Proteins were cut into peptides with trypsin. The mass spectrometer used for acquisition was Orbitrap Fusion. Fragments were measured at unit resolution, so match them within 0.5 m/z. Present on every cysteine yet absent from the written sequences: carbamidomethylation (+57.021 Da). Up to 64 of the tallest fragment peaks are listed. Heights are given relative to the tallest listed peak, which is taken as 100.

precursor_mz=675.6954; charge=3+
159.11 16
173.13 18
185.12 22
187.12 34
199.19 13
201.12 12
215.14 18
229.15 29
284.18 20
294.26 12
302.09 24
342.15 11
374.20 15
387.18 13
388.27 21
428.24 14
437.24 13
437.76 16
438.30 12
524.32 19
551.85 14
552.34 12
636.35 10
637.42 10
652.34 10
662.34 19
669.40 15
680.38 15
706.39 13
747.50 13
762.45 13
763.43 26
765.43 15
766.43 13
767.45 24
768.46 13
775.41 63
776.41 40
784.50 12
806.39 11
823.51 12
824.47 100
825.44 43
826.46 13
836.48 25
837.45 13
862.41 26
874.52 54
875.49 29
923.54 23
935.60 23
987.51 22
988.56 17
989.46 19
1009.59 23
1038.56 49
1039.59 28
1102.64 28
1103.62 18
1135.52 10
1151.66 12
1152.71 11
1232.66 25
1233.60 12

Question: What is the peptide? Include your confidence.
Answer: LGHEPAGIVLDVGSGVTEFK
Estimated probability: 99%

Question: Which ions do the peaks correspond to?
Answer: {"294.26": "y2", "388.27": "b8 2+", "437.24": "b4", "437.76": "b9 2+", "524.32": "y4", "551.85": "b11 2+", "662.34": "b7", "680.38": "y6", "747.50": "a8", "767.45": "y7", "768.46": "y7 iso1", "775.41": "b8", "776.41": "b8 iso1", "824.47": "y8", "825.44": "y8 iso1", "874.52": "b9", "875.49": "b9 iso1", "923.54": "y9", "987.51": "b10", "988.56": "b10 iso1", "1038.56": "y10", "1039.59": "y10 iso1", "1102.64": "b11", "1103.62": "b11 iso1", "1151.66": "y11"}

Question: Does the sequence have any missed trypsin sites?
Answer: No site was missed.

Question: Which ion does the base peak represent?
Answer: m/z 824.47 corresponds to y8, i.e. the last 8 residues (GSGVTEFK), charge 1+.